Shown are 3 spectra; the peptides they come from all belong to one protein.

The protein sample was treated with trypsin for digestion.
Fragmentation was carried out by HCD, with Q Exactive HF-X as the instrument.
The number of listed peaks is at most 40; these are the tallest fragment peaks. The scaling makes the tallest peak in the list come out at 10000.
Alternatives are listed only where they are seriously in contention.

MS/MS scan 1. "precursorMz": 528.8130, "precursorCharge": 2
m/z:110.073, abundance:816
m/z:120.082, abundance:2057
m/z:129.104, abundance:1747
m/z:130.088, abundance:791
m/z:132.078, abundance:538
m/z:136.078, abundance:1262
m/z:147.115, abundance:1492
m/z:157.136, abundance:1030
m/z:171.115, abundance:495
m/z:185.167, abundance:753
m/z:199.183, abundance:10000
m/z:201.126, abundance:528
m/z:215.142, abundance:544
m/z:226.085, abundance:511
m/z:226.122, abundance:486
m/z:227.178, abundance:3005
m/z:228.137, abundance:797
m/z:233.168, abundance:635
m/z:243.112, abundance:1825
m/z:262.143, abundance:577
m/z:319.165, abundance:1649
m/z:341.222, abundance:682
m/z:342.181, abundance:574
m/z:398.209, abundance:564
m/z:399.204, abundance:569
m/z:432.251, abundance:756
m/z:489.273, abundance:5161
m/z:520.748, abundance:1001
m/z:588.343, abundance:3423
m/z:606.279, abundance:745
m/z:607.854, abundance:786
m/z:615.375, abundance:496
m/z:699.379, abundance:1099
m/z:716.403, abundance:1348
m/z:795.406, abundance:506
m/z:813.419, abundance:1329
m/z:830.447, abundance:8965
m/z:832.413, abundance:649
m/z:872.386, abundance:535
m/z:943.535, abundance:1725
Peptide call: LLNQVGLGDK (almost certain)
Ions assigned: 129.104 -> y1-H2O+; 130.088 -> y1-NH3+; 147.115 -> y1+; 171.115 -> internal GL; 199.183 -> a2+; 227.178 -> b2+; 228.137 -> internal LN; 243.112 -> internal NQ; 262.143 -> y2+; 319.165 -> y3+; 341.222 -> b3+; 342.181 -> internal NQV; 399.204 -> internal NQVG; 432.251 -> y4+; 489.273 -> y5+; 588.343 -> y6+; 699.379 -> y7-NH3+; 716.403 -> y7+; 813.419 -> y8-NH3+; 830.447 -> y8+; 943.535 -> y9+

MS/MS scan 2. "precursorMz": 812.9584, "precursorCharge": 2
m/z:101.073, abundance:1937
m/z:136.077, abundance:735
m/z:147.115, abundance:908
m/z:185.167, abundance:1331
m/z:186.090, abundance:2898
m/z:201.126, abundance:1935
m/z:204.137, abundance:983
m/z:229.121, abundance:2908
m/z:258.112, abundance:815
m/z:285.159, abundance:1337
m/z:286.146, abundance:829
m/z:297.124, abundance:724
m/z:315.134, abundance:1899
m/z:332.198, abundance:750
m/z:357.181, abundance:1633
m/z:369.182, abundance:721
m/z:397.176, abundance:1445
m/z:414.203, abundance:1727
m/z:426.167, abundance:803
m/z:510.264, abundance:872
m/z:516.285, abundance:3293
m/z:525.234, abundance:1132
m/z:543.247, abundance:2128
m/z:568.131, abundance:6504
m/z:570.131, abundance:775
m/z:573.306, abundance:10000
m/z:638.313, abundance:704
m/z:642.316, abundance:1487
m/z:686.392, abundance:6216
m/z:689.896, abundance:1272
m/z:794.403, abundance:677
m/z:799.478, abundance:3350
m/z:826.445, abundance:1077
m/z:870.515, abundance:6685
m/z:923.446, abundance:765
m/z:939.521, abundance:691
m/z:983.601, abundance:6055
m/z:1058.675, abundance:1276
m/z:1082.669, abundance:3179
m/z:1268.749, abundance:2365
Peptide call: VEQGEVIAILGPSGAGK (almost certain)
Ions assigned: 101.073 -> imm Q; 147.115 -> y1+; 186.090 -> internal QG; 201.126 -> a2+; 204.137 -> y2+; 229.121 -> b2+; 258.112 -> internal EQ; 286.146 -> internal GEV; 297.124 -> internal EQG-H2O; 315.134 -> internal EQG; 332.198 -> y4+; 357.181 -> b3+; 397.176 -> b4-NH3+; 414.203 -> b4+; 516.285 -> y6+; 525.234 -> b5-H2O+; 543.247 -> b5+; 573.306 -> y7+; 642.316 -> b6+; 686.392 -> y8+; 689.896 -> y15-H2O++; 799.478 -> y9+; 826.445 -> b8+; 870.515 -> y10+; 939.521 -> b9+; 983.601 -> y11+; 1082.669 -> y12+

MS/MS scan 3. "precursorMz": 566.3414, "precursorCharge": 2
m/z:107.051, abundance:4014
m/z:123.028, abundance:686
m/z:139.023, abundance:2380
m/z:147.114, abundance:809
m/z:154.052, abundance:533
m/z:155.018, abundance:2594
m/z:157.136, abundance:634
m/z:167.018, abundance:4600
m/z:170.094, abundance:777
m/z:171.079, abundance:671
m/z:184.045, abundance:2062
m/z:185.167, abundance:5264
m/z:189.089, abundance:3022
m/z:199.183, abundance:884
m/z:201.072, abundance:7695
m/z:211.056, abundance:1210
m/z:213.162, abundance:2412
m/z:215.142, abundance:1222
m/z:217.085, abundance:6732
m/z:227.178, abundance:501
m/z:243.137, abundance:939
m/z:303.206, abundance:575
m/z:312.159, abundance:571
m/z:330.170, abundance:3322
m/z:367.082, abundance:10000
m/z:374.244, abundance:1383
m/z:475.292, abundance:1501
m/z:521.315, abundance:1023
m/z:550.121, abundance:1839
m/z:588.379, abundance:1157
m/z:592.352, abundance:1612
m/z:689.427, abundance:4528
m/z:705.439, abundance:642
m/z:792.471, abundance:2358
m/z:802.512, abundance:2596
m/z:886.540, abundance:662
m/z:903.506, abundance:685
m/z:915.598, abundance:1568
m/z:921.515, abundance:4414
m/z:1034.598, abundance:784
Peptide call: SELLTITNLK (almost certain)
Ions assigned: 147.114 -> y1+; 189.089 -> a2+; 217.085 -> b2+; 312.159 -> b3-H2O+; 330.170 -> b3+; 374.244 -> y3+; 475.292 -> y4+; 588.379 -> y5+; 689.427 -> y6+; 802.512 -> y7+; 915.598 -> y8+
Probable second peptide in the scan: VLESLAFAGVK [z=2] - 213.162 -> b2+; 303.206 -> y3+; 521.315 -> y5+; 592.352 -> y6+; 705.439 -> y7+; 792.471 -> y8+; 921.515 -> y9+; 1034.598 -> y10+

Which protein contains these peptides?
ABC-type polar amino acid transport system, ATPase component (C122C_1854, A0A9Q3XTI7, Leuconostoc gasicomitatum).

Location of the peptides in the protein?
SELLTITNLK (2-11), VEQGEVIAILGPSGAGK (27-43), LLNQVGLGDK (124-133).

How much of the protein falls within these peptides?
37 of 244 residues (15%).